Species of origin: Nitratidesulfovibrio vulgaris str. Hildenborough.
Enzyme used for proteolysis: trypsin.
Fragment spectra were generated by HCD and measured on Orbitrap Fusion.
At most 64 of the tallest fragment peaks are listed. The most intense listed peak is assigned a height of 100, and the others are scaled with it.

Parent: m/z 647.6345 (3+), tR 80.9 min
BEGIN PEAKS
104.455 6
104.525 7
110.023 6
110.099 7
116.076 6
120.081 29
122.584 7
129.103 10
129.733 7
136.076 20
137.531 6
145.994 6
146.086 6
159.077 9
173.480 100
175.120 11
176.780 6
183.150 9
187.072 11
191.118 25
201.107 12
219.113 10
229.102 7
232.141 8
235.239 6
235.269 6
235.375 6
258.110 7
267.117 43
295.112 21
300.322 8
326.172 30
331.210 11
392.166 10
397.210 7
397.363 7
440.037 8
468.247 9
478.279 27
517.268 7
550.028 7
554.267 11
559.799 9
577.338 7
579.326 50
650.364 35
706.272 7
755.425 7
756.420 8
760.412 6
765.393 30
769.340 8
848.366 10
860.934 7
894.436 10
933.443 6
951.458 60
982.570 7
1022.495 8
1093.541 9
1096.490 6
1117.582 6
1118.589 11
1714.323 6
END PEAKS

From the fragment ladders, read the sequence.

The precursor's neutral mass is 1939.882 Da, given m/z 647.6345 and charge 3+.

For the y series, read from the C-terminus and start from water plus a proton (19.018):
y1 175.120: +156.102 = R
y2 232.141: +57.021 = G
y3 331.210: +99.069 = V
y4 478.279: +147.069 = F
y5 579.326: +101.047 = T
y6 650.364: +71.038 = A
y7 765.393: +115.029 = D
y8 894.436: +129.043 = E
y9 951.458: +57.022 = G
y10 1022.495: +71.037 = A
y11 1093.541: +71.046 = A
Whole peptide (MH+) minus the last y ion: 847.35 = an unassigned stretch

The b-ion series, read from the N-terminus, with a start of 1.007 (one proton):
b2 295.112: +294.105 = perhaps F + M(+15.99), or M + Y (order unknown)
b3 392.166: +97.054 = P
b 848.366: +456.200 = an unassigned stretch

Putting the steps together: <294.105>P<456.200>AAGEDATFVGR. This is not a full sequence.

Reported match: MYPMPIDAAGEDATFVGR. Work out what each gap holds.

The gap of 294.105 is MY, calculated 294.104.
The gap of 456.200 is MPID, calculated 456.204.
The whole peptide comes to 1939.881 Da, against 1939.882 measured.

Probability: 0.99
Fragment assignments:
y9+: 951.458
y5+: 579.326
a2+: 267.117
y6+: 650.364
y7+: 765.393
internal PID: 326.172
immonium F: 120.081
y4+: 478.279
b2+: 295.112
immonium Y: 136.076
internal PM-CO: 201.107
internal DA: 187.072
internal PMPID: 554.267
y1+: 175.120
y3+: 331.210
y8+: 894.436
b3+: 392.166
b7+: 848.366
internal DA-CO: 159.077
internal PIDAA: 468.247
y11+: 1093.541
y2+: 232.141
y10+: 1022.495
internal DAA: 258.110
internal PIDA: 397.210
internal PM: 229.102
y9-H2O+: 933.443